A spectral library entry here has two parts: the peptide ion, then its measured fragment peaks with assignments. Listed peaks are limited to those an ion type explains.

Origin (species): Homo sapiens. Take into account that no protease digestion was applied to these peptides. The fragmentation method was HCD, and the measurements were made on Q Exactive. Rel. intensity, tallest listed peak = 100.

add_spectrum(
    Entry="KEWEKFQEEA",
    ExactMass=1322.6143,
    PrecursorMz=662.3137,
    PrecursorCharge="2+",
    peaks={101.0713: (31, "imm(Q)"), 101.1074: (18, "a1"), 102.0553: (35, "imm(E)"), 120.0810: (100, "imm(F)"), 159.0906: (18, "imm(W)"), 201.0873: (77, "y2-H2O"), 240.1341: (96, "b2-H2O"), 241.1171: (22, "b2-NH3"), 258.1442: (36, "b2"), 330.1261: (24, "y3-H2O"), 444.2259: (39, "b3"), 480.2362: (20, "b7-NH3++"), 553.2679: (28, "b8++"), 555.2490: (18, "b4-H2O"), 573.2678: (42, "b4"), 609.2720: (35, "b9-NH3++"), 617.7900: (56, "b9++"), 653.3109: (39, "precursor-H2O++"), 653.8068: (82, "precursor-NH3++"), 701.3636: (29, "b5"), 751.3645: (44, "y6"), 830.4124: (26, "b6-H2O"), 848.4144: (40, "b6"), 880.4031: (29, "y7"), 959.4556: (25, "b7-NH3"), 976.4935: (35, "b7"), 1066.4856: (91, "y8"), 1105.5225: (25, "b8"), 1195.5361: (49, "y9")}
)
Confidence: confident

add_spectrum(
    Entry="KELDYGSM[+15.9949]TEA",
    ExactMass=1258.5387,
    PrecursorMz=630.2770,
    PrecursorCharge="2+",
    peaks={102.0554: (78, "imm(E)"), 136.0758: (39, "imm(Y)"), 201.0876: (100, "y2-H2O"), 240.1340: (67, "b2-H2O"), 258.1453: (29, "b2"), 320.1447: (9, "y3"), 371.2290: (31, "b3"), 449.1662: (8, "y4-H2O"), 468.2462: (8, "b4-H2O"), 486.2572: (25, "b4"), 512.2272: (14, "b9-H2O++"), 521.2291: (11, "b9++"), 576.7457: (31, "b10-H2O++"), 649.3204: (44, "b5"), 706.3367: (22, "b6"), 775.3552: (22, "b7-H2O"), 793.3656: (28, "b7"), 876.4111: (12, "b8-CH4SO"), 940.4031: (48, "b8"), 1023.4415: (31, "b9-H2O"), 1041.4446: (25, "b9")}
)
Confidence: confident

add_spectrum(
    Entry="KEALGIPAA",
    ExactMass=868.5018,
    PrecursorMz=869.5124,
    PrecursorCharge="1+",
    peaks={70.0659: (4, "imm(P)"), 84.0814: (22, "imm(K-NH3)"), 86.0971: (12, "imm(L/I)"), 102.0555: (2, "imm(E)"), 240.1348: (3, "y3-H2O"), 242.1509: (2, "ALG internal"), 258.1447: (18, "b2"), 329.1833: (2, "b3"), 355.2344: (8, "ALGI internal"), 371.1929: (3, "EALG internal"), 371.2307: (3, "y4"), 428.2522: (3, "y5"), 442.2651: (7, "b4"), 481.2777: (2, "b5-H2O"), 499.2883: (10, "b5"), 541.3394: (3, "y6"), 584.3766: (24, "a6"), 594.3610: (9, "b6-H2O"), 595.3557: (3, "b6-NH3"), 612.3719: (100, "b6"), 709.4271: (1, "b7"), 780.4606: (4, "b8")}
)
Confidence: confident